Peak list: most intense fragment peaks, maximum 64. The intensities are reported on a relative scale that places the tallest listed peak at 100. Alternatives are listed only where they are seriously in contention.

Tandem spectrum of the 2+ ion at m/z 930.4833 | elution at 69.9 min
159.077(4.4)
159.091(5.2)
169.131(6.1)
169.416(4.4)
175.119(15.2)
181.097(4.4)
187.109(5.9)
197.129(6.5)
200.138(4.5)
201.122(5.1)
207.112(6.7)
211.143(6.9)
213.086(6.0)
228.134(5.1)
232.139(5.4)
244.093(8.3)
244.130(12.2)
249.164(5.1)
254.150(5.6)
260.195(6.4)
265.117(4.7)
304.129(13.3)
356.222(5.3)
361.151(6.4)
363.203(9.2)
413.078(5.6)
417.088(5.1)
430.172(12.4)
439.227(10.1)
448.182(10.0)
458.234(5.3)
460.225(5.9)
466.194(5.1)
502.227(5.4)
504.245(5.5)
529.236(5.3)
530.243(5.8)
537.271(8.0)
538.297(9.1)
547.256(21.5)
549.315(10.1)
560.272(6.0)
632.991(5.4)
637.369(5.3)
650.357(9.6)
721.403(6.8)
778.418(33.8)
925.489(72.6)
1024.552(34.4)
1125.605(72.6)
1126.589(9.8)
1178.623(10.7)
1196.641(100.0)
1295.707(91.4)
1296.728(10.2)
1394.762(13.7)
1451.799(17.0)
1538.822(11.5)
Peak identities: 175.119 (y1) | 232.139 (y2) | 549.315 (y5) | 650.357 (y6) | 721.403 (y7) | 778.418 (y8) | 925.489 (y9) | 1024.552 (y10) | 1125.605 (y11) | 1196.641 (y12) | 1295.707 (y13) | 1394.762 (y14) | 1451.799 (y15) | 1538.822 (y16) | 466.194 (b5) | 1178.623 (y12-H2O) | 304.129 (b3-H2O) | 448.182 (b5-H2O) | 547.256 (b6-H2O) | 159.077 (int TG) | 201.122 (int TV) | 244.130 (int SGV)
Peptide candidates:
- SSFSGVVATVFGATGFLGR, 0.99
Modified residues: none; Theoretical neutral mass: 1858.9577 Da; Explained intensity: 71%; Cleavages seen: 14 of 18; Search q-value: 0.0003; Measured neutral mass: 1858.952 Da; Residues whose order the peaks leave open: S1-F3, G15-L17

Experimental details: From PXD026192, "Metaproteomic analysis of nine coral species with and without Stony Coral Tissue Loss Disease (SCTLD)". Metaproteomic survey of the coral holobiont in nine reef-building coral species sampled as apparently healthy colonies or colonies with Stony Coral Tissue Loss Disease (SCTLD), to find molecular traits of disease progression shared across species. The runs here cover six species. The sample: organism: Dichocoenia stokesii; material: coral nubbin (tissue with skeleton). Proteins were subjected to digestion with trypsin. The experiment used Orbitrap Fusion Lumos as its mass spectrometer.